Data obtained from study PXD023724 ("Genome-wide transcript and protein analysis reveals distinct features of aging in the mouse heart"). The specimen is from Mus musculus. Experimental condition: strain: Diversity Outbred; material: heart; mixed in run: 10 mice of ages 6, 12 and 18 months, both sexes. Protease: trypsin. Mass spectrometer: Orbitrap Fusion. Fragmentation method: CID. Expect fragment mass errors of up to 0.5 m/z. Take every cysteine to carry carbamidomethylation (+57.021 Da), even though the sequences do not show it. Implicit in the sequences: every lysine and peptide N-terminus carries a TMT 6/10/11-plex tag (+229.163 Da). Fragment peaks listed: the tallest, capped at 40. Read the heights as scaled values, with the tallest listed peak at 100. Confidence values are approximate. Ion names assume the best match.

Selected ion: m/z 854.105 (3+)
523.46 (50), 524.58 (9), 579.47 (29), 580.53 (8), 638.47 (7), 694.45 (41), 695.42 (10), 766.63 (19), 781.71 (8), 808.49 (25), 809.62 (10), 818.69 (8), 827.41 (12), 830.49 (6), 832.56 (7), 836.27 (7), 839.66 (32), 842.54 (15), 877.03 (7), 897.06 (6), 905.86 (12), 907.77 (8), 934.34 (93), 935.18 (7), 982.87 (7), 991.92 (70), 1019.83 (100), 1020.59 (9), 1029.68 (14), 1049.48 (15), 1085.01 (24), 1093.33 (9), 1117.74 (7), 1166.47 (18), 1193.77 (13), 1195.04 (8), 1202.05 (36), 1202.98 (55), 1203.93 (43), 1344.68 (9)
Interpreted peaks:
m/z 523.46: y2 +FK
m/z 830.49: y5 +GID[Cation:Na]
m/z 1117.74: y8 +STV
m/z 766.63: y12++
m/z 934.34: y15++ +SFT
m/z 991.92: y16++ +D
m/z 1049.48: y17++ +D
m/z 1085.01: y18++ +A
m/z 579.47: b3 +YAD
m/z 694.45: b4 +D
m/z 781.71: b5 +S
m/z 1029.68: b7 +FT
m/z 1344.68: b10 +PAF
m/z 1019.83: b17++
m/z 1093.33: b18++ +F
m/z 524.58: y2 13C
m/z 580.53: b3 13C
m/z 695.42: b4 13C
ID: YADDSFTPAFVSTVGIDFK and a sodium ion in place of a proton (+21.982 Da), position not fixed by the fragments
Confidence in the match: 0.90